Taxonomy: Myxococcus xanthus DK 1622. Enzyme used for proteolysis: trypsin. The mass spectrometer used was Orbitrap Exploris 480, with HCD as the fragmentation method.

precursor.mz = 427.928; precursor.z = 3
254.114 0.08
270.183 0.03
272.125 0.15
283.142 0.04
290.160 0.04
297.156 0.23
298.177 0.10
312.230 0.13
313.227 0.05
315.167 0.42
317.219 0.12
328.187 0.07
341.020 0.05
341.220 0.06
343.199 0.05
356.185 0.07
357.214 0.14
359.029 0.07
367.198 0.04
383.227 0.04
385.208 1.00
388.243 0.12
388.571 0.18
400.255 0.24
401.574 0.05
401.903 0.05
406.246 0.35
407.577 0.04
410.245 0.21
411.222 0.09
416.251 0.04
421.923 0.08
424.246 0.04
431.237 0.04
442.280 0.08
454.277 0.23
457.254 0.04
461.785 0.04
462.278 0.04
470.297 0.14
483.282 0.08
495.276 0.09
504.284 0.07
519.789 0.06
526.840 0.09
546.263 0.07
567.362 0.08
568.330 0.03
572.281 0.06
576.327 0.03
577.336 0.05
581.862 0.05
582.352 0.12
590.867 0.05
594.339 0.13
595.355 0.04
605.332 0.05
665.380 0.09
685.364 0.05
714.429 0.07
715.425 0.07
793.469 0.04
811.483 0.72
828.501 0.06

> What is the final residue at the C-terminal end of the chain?
Lysine, i.e. K.

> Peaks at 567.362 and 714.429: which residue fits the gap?
The spacing comes out at 147.067. That corresponds to phenylalanine (F), residue mass 147.068.

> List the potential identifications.
TQLKPFIHVAK
Conf.: 99%

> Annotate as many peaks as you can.
y3 (317.219), b3 (343.199), y7(2+) (406.246), prec-H2O(3+) (421.923), y4 (454.277), y8-NH3(2+) (461.785), y8(2+) (470.297), b8(2+) (483.282), int. PFIH (495.276), y9(2+) (526.840), y5 (567.362), b10(2+) (568.330), y10-NH3(2+) (582.352), y10(2+) (590.867), int. PFIHV (594.339), int. PFIHVA (665.380), y6 (714.429), b6 (715.425), y7 (811.483), b7 (828.501)

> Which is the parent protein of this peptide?
Acetyltransferase, GNAT family (MXAN_6704, Q1CXQ2), residues 69 to 79.

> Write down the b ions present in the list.
b3, b6, b7, b8 and b10.